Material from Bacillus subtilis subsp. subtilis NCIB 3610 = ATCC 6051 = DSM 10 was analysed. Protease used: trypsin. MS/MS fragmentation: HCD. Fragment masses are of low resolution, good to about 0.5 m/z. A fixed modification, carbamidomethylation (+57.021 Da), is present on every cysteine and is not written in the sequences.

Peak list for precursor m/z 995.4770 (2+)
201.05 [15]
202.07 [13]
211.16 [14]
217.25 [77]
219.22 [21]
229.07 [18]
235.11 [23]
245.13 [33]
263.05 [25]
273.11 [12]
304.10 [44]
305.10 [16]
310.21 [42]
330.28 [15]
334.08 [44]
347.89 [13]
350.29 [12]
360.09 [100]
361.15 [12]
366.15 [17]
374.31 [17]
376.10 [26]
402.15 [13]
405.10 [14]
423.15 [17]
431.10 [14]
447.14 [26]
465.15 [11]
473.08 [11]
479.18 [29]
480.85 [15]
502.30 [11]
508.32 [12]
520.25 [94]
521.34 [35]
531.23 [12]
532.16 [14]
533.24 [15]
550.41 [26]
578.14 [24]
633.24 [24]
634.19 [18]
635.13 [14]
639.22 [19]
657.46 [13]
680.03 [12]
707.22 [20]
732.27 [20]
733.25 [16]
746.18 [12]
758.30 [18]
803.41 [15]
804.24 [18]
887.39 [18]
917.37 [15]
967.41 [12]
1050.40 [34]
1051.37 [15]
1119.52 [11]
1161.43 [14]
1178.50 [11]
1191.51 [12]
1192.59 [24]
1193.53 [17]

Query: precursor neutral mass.
1988.939 Da, the result of (m/z minus 1.00728) times 2.

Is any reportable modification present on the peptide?
No, none to report.

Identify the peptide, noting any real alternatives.
1. MLDFAFSQYETHPLYK (confidence 0.99)

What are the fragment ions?
b3 = 360.09 | y4 = 520.25 | a2 = 217.25 | y2 = 310.21 | y4 13C = 521.34 | y8 = 1050.40 | b2 = 245.13 | a4 = 479.18 | y10++ = 633.24 | b5 = 578.14 | b6-H2O = 707.22 | y5-H2O = 639.22 | y6 = 758.30 | y7 = 887.39 | y3 = 423.15 | y8 13C = 1051.37 | y3-H2O = 405.10 | y5 = 657.46 | b3 13C = 361.15 | y9 = 1178.50 | y4-H2O = 502.30

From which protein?
D-alanyl-D-alanine carboxypeptidase DacF (dacF, P38422), residues 272 to 287.

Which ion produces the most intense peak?
The ion at m/z 360.09 is b3, corresponding to the first 3 residues (MLD), charge 1+.